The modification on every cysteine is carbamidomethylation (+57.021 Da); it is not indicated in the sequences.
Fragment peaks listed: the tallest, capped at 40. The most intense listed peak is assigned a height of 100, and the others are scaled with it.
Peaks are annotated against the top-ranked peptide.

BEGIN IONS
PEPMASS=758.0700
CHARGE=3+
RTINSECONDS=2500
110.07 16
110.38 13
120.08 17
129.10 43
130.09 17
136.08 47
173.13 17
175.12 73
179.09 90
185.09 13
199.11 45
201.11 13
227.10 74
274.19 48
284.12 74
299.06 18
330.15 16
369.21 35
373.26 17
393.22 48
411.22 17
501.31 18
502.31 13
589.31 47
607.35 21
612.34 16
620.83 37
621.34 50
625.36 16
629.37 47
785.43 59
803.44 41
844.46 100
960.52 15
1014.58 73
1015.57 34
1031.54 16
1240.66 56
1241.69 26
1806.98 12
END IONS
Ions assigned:
175.12  y1 +R
274.19  y2 +V
373.26  y3 +V
501.31  y4 +Q
629.37  y5 +Q
844.46  y7 +SQ
1014.58  y9 +GL
1240.66  y11 +PE
620.83  y11^2+
612.34  y5-NH3
284.12  internal PEG
330.15  internal TPM
411.22  internal PEAI
625.36  internal PEAILT
110.07  H immonium
621.34  y11^2+ M+1
ID: (+42.01)-HPEAILTPMPEGLSQQQVVR - probable
Modified residues: acetylation on the N-terminus | Chemical formula: C99H162N28O31S | Calculated monoisotopic mass: 2271.1682 Da | Mass error: +8.8 ppm | Bond coverage: 8 of 19 | Protein match: Rho guanine nucleotide exchange factor 10 (ARHGEF10, O15013) | Location: 403-422 | Order taken from the database: H1-M9, P10-E11, G12-L13, S14-Q15

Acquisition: Organism(s): Homo sapiens. Cleavage enzyme: trypsin. Fragmentation | HCD.